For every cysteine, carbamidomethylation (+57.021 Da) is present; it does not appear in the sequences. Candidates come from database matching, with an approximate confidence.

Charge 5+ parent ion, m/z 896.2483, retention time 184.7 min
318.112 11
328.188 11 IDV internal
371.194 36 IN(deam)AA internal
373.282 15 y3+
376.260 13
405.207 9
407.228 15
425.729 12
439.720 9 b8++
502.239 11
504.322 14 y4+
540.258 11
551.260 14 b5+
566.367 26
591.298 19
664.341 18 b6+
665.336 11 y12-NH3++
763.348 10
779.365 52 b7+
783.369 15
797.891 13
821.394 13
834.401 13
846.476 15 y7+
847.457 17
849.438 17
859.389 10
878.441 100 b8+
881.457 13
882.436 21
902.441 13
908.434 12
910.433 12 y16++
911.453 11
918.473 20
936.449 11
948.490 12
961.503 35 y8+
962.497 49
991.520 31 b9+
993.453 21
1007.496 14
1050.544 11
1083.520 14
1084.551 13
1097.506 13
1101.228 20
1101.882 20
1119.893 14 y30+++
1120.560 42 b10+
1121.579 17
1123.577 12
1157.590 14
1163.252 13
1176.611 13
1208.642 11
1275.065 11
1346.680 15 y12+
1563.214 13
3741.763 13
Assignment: LGEHNIDVLEGNEQFIN(deam)AAKIITHPNFN(deam)GNTLDNDIMLIK
Match probability: 20%
Next best: LGEHNIDVLEGN(deam)EQFINAAKIITHPNFN(deam)GNTLDNDIMLIK (15%); LGEHNIDVLEGNEQ(deam)FINAAKIITHPNFN(deam)GNTLDNDIMLIK (15%); LGEHNIDVLEGNEQFINAAKIITHPN(deam)FN(deam)GNTLDNDIMLIK (5%)
Measured neutral mass: 4476.205 Da

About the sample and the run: The digestion used trypsin. Fragmentation was carried out by HCD, with Q Exactive HF as the instrument.